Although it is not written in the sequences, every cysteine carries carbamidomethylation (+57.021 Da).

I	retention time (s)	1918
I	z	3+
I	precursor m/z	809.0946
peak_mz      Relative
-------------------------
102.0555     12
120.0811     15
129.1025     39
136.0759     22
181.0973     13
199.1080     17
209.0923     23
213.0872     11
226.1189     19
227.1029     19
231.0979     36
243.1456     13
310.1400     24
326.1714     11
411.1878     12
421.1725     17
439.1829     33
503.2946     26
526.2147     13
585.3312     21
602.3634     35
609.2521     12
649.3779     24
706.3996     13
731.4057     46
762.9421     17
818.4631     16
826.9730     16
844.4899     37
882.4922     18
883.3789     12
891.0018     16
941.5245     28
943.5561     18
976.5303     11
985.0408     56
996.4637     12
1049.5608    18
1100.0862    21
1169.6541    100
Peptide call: EPTESTQQLNKPEVLEVTLNR
Match probability: 99%
Mods: none
Molecular formula: C103H173N29O38
Monoisotopic mass: 2424.2496 Da
What each peak is: 102.06 is a1; 199.11 is a2; 209.09 is b2-H2O; 213.09 is int. TE-H2O; 227.10 is b2; 231.10 is int. TE; 243.15 is y4-H2O++; 310.14 is b3-H2O; 326.17 is int. PEV; 439.18 is b4-H2O; 503.29 is y4; 526.21 is b5-H2O; 585.33 is y10++; 602.36 is y5; 649.38 is y11++; 706.40 is y12++; 731.41 is y6; 762.94 is y13++; 818.46 is y14-NH3++; 826.97 is y14++; 844.49 is y7; 882.49 is y15-NH3++; 883.38 is b8-H2O; 891.00 is y15++; 941.52 is y16++; 943.56 is y8; 976.53 is y17-NH3++; 985.04 is y17++; 996.46 is b9-H2O; 1049.56 is y18++; 1100.09 is y19++; 1169.65 is y10

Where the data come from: Sample source (organism): Homo sapiens. Conditions of this sample: material: blood plasma. Protease: trypsin. Fragmentation mode: HCD.